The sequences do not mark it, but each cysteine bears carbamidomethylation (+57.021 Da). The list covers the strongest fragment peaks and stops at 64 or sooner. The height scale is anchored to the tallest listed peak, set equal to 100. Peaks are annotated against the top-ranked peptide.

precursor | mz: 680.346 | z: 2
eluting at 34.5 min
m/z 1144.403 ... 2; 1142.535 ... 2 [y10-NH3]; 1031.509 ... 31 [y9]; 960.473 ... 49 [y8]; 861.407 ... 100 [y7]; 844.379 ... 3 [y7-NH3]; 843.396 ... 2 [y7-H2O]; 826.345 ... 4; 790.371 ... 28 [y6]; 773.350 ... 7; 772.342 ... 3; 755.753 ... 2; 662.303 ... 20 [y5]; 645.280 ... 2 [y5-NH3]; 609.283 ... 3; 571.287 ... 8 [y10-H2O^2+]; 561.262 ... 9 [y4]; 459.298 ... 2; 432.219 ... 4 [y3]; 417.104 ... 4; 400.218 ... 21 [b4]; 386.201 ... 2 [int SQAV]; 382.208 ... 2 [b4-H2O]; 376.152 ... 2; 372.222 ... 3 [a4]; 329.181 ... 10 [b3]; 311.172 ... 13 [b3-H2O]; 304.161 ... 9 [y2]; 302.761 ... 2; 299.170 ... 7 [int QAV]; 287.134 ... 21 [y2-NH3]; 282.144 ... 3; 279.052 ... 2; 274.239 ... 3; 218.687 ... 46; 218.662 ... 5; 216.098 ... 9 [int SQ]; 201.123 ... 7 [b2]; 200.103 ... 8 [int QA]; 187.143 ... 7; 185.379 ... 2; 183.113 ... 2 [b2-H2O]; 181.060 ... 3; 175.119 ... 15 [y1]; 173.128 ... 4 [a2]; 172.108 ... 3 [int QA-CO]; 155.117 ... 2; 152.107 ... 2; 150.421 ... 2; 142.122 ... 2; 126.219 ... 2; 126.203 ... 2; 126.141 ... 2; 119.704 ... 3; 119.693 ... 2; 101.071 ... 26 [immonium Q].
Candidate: LSQAVAQTEQER (confidence 99%)
Elemental formula: C55H94N18O22
Cleavages seen: 10 of 11
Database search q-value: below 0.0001
From protein: GH15104p1 (Dmel\CG42307, B7Z0C9)
Residues: 54-65
Neutral mass: 1358.677 Da
Stretches of unproven order: L1-S2

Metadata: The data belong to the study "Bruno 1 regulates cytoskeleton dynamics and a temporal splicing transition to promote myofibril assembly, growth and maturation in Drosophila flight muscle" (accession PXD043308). Organism of origin: Drosophila melanogaster. Sample details: material: flight muscle. The digest was prepared with trypsin. The instrument in this experiment was Q Exactive HF; ions were fragmented by HCD.